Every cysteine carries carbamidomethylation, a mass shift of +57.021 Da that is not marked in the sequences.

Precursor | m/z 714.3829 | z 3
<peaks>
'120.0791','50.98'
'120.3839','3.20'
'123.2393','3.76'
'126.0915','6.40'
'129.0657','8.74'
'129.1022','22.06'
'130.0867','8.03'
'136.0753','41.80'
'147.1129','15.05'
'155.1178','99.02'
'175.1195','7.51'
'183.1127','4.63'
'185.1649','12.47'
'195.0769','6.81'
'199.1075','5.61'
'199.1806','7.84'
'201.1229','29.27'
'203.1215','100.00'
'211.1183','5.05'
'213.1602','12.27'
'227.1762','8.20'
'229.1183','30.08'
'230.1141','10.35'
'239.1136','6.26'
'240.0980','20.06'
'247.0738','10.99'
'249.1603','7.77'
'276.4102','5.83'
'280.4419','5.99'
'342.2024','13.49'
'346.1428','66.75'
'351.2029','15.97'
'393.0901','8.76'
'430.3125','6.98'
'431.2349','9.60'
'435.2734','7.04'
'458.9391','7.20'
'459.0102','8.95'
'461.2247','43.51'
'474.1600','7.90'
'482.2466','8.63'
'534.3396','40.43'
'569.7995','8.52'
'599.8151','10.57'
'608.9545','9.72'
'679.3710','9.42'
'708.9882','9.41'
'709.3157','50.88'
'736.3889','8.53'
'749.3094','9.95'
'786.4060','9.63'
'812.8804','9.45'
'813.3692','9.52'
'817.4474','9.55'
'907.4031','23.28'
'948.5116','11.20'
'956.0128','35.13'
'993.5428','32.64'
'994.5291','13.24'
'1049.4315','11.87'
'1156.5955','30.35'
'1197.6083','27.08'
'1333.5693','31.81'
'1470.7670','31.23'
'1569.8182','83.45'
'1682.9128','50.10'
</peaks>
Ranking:
* VMDIIVNSLYTDKDVFLR: almost certain
Modifications: none | Formula: C97H157N23O29S | Calculated mass: 2140.1238 Da | Precursor mass error: +1.4 ppm | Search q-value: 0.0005 | From protein: Heat shock protein 90, putative (PF3D7_1443900, Q8IL32) | Location: 111-128 | Precursor neutral mass: 2140.127 Da | Residues the ladder does not order: V1-M2, N7-L9, T11-D14, F16-L17
Peak assignments:
ion	m/z
a2	203.1215
y13	1569.8182
b3	346.1428
imm F	120.0791
y14	1682.9128
imm Y	136.0753
y4	534.3396
y16++	956.0128
y8	993.5428
y12	1470.7670
y9	1156.5955
int DI	229.1183
int SL	201.1229
int DII	342.2024
int IV-CO	185.1649
int IV	213.1602
int MD	247.0738
y9-H2O++	569.7995
int II	227.1762
int II-CO	199.1806
y1	175.1195
y3	435.2734
int SL-H2O	183.1127

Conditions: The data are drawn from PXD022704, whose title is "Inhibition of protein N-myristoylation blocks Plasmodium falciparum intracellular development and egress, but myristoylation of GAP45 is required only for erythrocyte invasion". The origin of the sample is Plasmodium falciparum 3D7. Recorded for this sample: strain: 3D7; material: schizont-stage parasites (saponin-lysed infected erythrocytes); treatment: vehicle (DMSO); time: 11 hours labelling, 34 to 45 hours post-invasion; medium: RPMI 1640 with Albumax II; extract: YnMyr-labelled proteins, neutravidin enriched. Protease used: trypsin. The instrument was Q Exactive.